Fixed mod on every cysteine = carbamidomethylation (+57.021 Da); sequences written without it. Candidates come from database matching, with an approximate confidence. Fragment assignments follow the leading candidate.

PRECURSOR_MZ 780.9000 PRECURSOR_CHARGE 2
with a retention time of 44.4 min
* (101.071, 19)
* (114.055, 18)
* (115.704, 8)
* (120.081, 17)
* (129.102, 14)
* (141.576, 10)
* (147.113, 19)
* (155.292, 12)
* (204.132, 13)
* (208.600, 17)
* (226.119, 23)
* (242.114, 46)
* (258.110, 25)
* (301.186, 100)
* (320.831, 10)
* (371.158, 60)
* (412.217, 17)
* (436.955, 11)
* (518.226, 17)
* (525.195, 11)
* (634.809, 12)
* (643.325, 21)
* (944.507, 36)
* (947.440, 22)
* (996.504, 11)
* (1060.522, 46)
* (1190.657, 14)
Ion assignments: 147.113 = y1, 204.132 = y2, 301.186 = y3, 944.507 = y8, 114.055 = b1, 242.114 = b2, 371.158 = b3, 518.226 = b4, 129.102 = y1-H2O, 412.217 = y4-NH3, 226.119 = internal QP, 258.110 = internal QE, 101.071 = immonium Q, 120.081 = immonium F
Top hit: [Acetyl]-AQEFVNCKIQPGK
Estimated probability: 0.90
Runners-up: n/a
Mods: acetylation on the N-terminus; Elemental formula: C68H109N19O21S; Precursor error: +5.7 ppm; Explained intensity: 67%; From protein: Glutaredoxin-1 (GLRX, P35754); Protein positions: 2-14; Protein's organism: Homo sapiens; Precursor neutral mass: 1559.785 Da; Order not shown by the fragments: N6-Q10

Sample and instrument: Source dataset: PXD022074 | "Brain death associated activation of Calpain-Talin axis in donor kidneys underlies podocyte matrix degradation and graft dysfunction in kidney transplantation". Source organism: Homo sapiens. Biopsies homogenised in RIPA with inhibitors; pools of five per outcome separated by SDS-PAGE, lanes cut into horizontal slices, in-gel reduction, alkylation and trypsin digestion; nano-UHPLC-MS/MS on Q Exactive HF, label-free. Experimental condition: run type: fraction series; material: kidney cortex biopsy, pooled; fraction: gel slice 24. The sample was digested using trypsin. Acquisition was done on Q Exactive HF.